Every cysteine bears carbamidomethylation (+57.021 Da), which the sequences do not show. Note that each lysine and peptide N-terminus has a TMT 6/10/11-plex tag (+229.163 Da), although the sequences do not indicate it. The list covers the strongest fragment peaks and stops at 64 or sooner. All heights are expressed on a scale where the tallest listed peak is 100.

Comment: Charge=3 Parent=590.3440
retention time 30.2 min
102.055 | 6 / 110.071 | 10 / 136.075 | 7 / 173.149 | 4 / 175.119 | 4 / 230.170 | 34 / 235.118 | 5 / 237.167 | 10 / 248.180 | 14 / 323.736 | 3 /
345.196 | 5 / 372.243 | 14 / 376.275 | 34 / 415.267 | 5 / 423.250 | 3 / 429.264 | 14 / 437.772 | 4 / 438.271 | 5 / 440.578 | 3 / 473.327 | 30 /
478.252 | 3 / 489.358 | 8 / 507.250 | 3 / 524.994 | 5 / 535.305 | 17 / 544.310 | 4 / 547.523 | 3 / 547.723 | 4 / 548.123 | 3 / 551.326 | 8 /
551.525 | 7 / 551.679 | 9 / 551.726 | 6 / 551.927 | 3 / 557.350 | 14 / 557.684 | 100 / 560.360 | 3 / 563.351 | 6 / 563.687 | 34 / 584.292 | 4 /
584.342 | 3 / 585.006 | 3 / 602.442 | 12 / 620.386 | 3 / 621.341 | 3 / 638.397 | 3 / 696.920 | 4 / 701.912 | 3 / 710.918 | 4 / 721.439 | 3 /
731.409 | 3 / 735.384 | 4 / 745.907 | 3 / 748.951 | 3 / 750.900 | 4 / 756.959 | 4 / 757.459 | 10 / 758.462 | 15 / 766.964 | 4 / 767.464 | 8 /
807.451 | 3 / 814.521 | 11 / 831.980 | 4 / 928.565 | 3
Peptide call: SKS(ph)NPDILK
Confidence: 60%
Next best: S(ph)KSNPDILK (confidence 35%)
The site of the modification is ambiguous.
Taxon: Danio rerio
Peak identities for the first candidate:
- p-H3PO4^3+, 557.684
- y(1), 376.275
- tag ion, 230.170
- b(6)-H3PO4^2+, 535.305
- b(3)-H3PO4^2+, 372.243
- b(4)-H3PO4^2+, 429.264
- y(3), 602.442
- y(5), 814.521
- y(2), 489.358
- b(6)^2+, 584.292
- p-H2O^3+, 584.342
- b(4)^2+, 478.252
- y(6), 928.565

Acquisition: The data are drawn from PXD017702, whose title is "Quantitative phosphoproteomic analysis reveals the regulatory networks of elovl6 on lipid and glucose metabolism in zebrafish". The sample derives from Danio rerio. Experimental condition: material: liver; extract: IMAC phosphopeptide enrichment; tmt mix: wild type and elovl6 knockout livers. Proteolytic enzyme: trypsin. Acquisition: HCD on Q Exactive Plus.